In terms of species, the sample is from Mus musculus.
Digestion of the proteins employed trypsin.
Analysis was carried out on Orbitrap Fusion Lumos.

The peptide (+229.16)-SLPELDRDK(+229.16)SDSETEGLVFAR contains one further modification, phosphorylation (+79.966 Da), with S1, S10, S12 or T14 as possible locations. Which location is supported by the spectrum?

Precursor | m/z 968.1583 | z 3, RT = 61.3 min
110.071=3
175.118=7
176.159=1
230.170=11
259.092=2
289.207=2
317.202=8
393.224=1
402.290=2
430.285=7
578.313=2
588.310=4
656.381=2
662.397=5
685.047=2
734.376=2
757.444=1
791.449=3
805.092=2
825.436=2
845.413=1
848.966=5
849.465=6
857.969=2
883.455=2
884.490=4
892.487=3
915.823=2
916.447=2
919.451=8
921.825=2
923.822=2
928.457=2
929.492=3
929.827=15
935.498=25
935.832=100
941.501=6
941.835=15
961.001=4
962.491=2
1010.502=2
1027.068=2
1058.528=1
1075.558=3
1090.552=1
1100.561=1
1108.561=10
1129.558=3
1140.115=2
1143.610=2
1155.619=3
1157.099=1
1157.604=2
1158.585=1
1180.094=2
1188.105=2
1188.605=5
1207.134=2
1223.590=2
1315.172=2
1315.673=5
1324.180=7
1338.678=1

Agreement with y10 at 1108.561 and y11 at 1223.590 is found for S10 but not for S12. S10 accounts for y10 at 1108.561 and y11 at 1223.590, which T14 cannot do. On the basis of b1 at 317.202, b2 at 430.285 and b6 at 884.490, the site that fits is S10, not S1. The peptide is (+229.16)-SLPELDRDK(+229.16)S(+79.97)DSETEGLVFAR, with the modification on S10.

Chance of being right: 0.99
Peaks accounted for: y1 = 175.118; y3 = 393.224; y6 = 662.397; y8 = 892.487; y10 = 1108.561; y11 = 1223.590; b1 = 317.202; b2 = 430.285; b4 = 656.381; b6 = 884.490; b8 = 1155.619; b8^2 = 578.313; y10-H2O = 1090.552; y13-H3PO4^2 = 825.436; y15-H3PO4^2 = 961.001; y19-H3PO4^2 = 1188.105; b11-H3PO4^2 = 848.966; b16-H3PO4^2 = 1100.561; b17-H3PO4^2 = 1157.099; a1 = 289.207; a2 = 402.290; precursor-H3PO4^3 = 935.498; intact tag = 230.170; b11-H3PO4^2 isotope = 849.465; b17-H3PO4^2 isotope = 1157.604; y19-H3PO4^2 isotope = 1188.605